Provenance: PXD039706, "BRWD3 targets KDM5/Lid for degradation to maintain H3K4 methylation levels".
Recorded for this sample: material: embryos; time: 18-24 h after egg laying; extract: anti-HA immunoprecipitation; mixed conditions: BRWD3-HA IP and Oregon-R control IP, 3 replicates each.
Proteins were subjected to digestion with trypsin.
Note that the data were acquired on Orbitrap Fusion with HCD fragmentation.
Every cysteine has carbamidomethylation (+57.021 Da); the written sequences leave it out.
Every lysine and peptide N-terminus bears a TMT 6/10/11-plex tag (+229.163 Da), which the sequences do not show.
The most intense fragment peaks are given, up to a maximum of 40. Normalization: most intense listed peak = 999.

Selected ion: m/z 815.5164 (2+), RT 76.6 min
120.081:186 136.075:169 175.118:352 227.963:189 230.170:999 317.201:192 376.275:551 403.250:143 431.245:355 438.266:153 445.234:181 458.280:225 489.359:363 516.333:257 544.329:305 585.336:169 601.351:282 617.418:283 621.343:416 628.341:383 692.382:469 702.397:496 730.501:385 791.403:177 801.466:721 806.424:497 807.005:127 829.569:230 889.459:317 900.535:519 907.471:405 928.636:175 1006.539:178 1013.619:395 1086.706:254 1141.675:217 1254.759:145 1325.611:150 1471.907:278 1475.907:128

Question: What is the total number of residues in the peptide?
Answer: 11 amino acid residues.

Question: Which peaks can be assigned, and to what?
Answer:
ion	m/z
y1 +K	376.28
y2 +L	489.36
y3 +Q	617.42
y4 +L	730.50
y5 +V	829.57
y6 +V	928.64
y8 +GT	1086.71
b1 +S	317.20
b2 +N	431.25
b3 +L	544.33
b4 +G	601.35
b5 +T	702.40
b6 +V	801.47
b7 +V	900.54
b8 +L	1013.62
b9 +Q	1141.68
b10 +L	1254.76
a2	403.25
a3	516.33
p-NH3²⁺	807.01
cleaved tag	230.17

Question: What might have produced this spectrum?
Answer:
1) SNLGTVVLQLK | 0.99

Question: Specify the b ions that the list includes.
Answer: b1, b2, b3, b4, b5, b6, b7, b8, b9 and b10.

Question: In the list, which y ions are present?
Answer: y1, y2, y3, y4, y5, y6 and y8.